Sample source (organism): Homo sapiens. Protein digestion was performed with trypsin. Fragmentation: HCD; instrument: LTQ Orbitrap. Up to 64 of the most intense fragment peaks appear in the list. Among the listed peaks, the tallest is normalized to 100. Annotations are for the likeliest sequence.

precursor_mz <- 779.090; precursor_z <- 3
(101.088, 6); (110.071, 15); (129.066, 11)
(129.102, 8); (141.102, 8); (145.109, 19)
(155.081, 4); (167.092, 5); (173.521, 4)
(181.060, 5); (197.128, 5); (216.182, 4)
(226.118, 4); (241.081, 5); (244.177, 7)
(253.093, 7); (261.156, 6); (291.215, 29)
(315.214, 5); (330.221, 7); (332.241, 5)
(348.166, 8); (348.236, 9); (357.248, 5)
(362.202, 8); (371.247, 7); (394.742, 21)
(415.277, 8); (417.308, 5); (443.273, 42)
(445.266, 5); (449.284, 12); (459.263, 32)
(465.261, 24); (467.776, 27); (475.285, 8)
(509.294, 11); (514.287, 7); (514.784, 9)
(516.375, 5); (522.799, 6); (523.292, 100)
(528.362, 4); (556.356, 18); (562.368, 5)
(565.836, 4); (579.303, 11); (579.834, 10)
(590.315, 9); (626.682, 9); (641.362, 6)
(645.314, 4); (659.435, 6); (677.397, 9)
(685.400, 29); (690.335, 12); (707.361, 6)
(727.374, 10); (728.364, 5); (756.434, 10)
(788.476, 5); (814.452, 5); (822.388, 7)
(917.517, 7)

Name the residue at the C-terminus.
Lysine (K)

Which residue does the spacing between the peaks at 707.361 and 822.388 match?
The difference is 115.027, which corresponds to aspartate (D), residue mass 115.027.

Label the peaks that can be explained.
y1 +K[+144.1021] 291.215, y2 +C[+71.0371] 465.261, y3 +N 579.303, y4 +Q 707.361, y5 +D 822.388, b1 +[+144.1021]-K[+144.1021] 417.308, b3 +LE 659.435, b3^2+ 330.221, b4 +E 788.476, b4^2+ 394.742, b5 +E 917.517, b5^2+ 459.263, b6^2+ +Q 523.292, b7^2+ +I 579.834, y4-NH3 690.335, b6-H2O^2+ 514.287, b6-NH3^2+ 514.784, intact tag 145.109

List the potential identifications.
- [+144.1021]-K[+144.1021]LEEEQIILEDQNC[+71.0371]K[+144.1021] (0.90)